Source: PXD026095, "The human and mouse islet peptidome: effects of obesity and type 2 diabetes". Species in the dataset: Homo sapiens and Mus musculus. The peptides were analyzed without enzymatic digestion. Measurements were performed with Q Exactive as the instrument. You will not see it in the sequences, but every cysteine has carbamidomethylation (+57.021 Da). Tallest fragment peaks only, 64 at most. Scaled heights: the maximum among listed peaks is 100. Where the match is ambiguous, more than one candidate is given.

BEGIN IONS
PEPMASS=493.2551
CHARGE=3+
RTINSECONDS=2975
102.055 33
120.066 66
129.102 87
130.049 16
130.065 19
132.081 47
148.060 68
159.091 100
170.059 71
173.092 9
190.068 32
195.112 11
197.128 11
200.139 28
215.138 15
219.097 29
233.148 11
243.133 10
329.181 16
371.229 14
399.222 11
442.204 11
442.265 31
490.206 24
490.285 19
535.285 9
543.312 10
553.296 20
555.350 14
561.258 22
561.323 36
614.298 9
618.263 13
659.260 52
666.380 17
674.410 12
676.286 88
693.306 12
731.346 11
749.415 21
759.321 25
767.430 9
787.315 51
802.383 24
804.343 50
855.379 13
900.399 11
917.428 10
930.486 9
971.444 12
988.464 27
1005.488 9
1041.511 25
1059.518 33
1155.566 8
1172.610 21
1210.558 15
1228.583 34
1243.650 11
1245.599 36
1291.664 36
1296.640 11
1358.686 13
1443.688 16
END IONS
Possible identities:
#1 WSRMDQLAKELT (99%)
Molecular formula: C64H104N18O20S
Calculated mass: 1476.7395 Da
Error: +2.7 ppm
Share of listed intensity explained: 53%
Cleavages seen: 8 of 11
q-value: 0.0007
From protein: Chromogranin-A (Chga, P26339)
Residues: 358-369
Organism: Mus musculus
Neutral mass: 1476.743 Da
Peak annotations: 159.091 W immonium; 676.286 b5+; 120.066 y1+; 659.260 b5-NH3+; 787.315 b6-NH3+; 804.343 b6+; 1245.599 b10+; 1291.664 y11+; 561.323 y5+; 1228.583 b10-NH3+; 102.055 y1-H2O+; 442.265 int LAKE; 200.139 int AK; 988.464 b8+; 490.206 int SRMD; 561.258 b4+; 490.285 y4+; 329.181 int AKE; 215.138 y2-H2O+; 371.229 int KEL; 1358.686 b11+; 674.410 y6+; 971.444 b8-NH3+; 900.399 b7-NH3+; 233.148 y2+; 243.133 int EL; 543.312 y5-H2O+; 917.428 b7+; 614.298 b10-H2O++